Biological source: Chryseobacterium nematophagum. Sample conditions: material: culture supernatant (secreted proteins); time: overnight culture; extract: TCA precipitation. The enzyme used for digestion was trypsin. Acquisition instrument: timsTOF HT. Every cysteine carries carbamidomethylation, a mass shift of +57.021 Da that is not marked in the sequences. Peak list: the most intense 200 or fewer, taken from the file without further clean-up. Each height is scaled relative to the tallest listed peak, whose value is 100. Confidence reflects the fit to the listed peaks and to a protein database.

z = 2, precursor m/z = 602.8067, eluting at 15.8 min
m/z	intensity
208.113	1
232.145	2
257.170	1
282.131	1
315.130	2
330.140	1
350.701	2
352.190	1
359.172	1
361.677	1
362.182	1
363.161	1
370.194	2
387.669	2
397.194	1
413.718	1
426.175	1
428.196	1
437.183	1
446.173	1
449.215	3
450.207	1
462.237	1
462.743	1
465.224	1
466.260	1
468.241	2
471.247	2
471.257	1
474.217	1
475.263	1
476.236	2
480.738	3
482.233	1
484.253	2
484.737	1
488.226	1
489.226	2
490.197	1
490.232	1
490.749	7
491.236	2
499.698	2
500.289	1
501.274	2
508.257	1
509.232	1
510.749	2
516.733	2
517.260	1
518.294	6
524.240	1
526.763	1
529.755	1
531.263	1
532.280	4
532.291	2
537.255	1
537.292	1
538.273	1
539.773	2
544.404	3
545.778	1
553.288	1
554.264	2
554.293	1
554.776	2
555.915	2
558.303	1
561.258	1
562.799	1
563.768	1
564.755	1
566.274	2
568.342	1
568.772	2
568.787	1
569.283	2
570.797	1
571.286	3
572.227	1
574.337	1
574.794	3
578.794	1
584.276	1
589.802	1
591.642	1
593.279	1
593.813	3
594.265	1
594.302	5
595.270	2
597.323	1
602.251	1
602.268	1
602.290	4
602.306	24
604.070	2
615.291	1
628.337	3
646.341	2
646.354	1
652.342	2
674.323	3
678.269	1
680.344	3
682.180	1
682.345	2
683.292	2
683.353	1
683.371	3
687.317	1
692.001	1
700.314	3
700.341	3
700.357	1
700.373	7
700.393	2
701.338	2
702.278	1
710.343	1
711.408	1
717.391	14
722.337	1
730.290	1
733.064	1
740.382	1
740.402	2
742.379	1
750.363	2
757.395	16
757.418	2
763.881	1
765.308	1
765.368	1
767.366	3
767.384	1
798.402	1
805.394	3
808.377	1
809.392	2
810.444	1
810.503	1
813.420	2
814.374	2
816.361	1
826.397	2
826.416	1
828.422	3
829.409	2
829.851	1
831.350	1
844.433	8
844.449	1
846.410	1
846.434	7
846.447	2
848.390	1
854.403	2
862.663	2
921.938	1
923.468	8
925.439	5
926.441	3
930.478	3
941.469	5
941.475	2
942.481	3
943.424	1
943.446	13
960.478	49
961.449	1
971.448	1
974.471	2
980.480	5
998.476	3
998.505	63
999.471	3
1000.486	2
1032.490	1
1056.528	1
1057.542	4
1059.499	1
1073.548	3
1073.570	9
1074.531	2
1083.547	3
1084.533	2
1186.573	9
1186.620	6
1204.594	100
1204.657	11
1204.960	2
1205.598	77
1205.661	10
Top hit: MINEAQKENK
Assignment confidence: high
Molecular formula: C49H85N15O18S
Theoretical neutral mass: 1203.5918 Da
Explained intensity: 40%
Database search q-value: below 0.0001
Source protein: Glycine zipper 2TM domain-containing protein (D1631_14620, A0A3M7LBG9)
Taxon: Chryseobacterium nematophagum
Precursor neutral mass: 1203.599 Da
Ion assignments:
315.130	int NEA
359.172	b3+
480.738	y8++
500.289	y4-H2O+
518.294	y4+
529.755	b9++
628.337	y5-H2O+
646.354	y5+
687.317	b6+
700.357	y6-NH3+
717.391	y6+
828.422	y7-H2O+
829.409	y7-NH3+
846.434	y7+
943.446	y8-NH3+
960.478	y8+
1056.528	y9-NH3+
1073.570	y9+
1204.594	precursor+
1205.598	precursor+ isotope